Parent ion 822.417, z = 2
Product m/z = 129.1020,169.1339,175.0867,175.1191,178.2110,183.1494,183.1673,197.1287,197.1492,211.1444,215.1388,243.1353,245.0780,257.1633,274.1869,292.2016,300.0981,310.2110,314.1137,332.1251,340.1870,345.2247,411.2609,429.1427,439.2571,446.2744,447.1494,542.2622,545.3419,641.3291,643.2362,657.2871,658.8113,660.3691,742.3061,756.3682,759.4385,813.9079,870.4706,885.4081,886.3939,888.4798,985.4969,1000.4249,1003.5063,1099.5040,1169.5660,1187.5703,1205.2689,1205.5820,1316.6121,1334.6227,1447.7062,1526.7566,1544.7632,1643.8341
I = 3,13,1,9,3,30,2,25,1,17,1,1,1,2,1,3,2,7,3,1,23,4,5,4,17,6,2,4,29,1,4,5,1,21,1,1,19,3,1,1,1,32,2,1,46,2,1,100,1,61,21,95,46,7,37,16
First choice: VPIEW[Oxidation]DEVDVTAVR
Certainty: fairly confident, 90%
PTMs: oxidation on W5; Chemical formula: C73H114N18O25; Theoretical neutral mass: 1642.8203 Da; Cleavages seen: 13 of 13; Observed mass: 1642.819 Da; Order not fixed by the main ion series: none
Peak assignments:
a2: 169.1339
y1: 175.1191
int(PI-CO): 183.1494
b2: 197.1287
int(PI): 211.1444
int(IE-CO): 215.1388
int(IE): 243.1353
int(DE): 245.0780
y2-NH3: 257.1633
y2: 274.1869
b3-H2O: 292.2016
b3: 310.2110
int(EW[Oxidation]-H2O): 314.1137
int(EW[Oxidation]): 332.1251
int(PIE): 340.1870
y3: 345.2247
a4: 411.2609
int(EW[Oxidation]D-H2O): 429.1427
b4: 439.2571
y4: 446.2744
int(EW[Oxidation]D): 447.1494
int(PIEW[Oxidation]): 542.2622
y5: 545.3419
b5: 641.3291
int(PIEW[Oxidation]D): 657.2871
y11-H2O 2+: 658.8113
y6: 660.3691
y7: 759.4385
prec-NH3 2+: 813.9079
y8-H2O: 870.4706
b7: 885.4081
y8: 888.4798
y9-H2O: 985.4969
y9: 1003.5063
b9: 1099.5040
y10-H2O: 1187.5703
y10: 1205.5820
y11-H2O: 1316.6121
y11: 1334.6227
y12: 1447.7062
y13-H2O: 1526.7566
y13: 1544.7632
prec: 1643.8341

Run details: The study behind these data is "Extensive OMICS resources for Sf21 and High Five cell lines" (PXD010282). The study covers Spodoptera frugiperda and Trichoplusia ni. Sample details: strain: High Five; material: cells; extract: tryptic peptides, high pH reversed-phase prefractionated; method: MaxQuant Andromeda peak list, HCD FTMS. Digestion protease: trypsin. Charge deconvolution was applied to those fragments whose charge was readable.